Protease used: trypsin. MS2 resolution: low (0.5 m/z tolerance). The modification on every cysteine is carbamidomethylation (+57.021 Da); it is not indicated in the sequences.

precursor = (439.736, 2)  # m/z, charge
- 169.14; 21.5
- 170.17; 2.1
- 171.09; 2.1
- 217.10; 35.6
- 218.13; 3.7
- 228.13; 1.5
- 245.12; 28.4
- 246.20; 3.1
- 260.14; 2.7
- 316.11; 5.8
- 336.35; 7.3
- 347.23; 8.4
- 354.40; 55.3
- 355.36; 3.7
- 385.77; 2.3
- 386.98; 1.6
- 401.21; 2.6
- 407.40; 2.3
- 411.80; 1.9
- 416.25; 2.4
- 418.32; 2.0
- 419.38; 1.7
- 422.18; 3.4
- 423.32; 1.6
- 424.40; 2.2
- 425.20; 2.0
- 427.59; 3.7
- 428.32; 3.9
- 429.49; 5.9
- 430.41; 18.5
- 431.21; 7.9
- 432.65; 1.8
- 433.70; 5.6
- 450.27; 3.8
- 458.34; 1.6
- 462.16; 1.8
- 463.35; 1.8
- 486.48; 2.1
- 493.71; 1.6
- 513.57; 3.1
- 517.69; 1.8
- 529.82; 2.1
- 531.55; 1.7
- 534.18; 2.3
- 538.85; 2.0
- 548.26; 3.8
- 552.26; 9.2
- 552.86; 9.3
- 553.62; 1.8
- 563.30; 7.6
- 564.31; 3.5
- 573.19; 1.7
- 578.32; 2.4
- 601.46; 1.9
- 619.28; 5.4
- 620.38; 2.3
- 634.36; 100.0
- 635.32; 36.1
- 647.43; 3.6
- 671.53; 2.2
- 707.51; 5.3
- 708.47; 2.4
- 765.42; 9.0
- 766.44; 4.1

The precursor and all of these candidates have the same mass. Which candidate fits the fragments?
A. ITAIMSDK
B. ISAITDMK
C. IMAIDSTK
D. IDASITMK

The peptide is IMAIDSTK (C). Compare the matched b and y ions: 2 for A, 3 for B, 7 for C and 4 for D.

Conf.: high
Ions assigned: 634.36 = y6; 635.32 = y6 M+1; 217.10 = a2; 245.12 = b2; 430.41 = prec-H2O 2+; 765.42 = y7; 563.30 = y5; 316.11 = b3; 766.44 = y7 M+1; 450.27 = y4; 564.31 = y5 M+1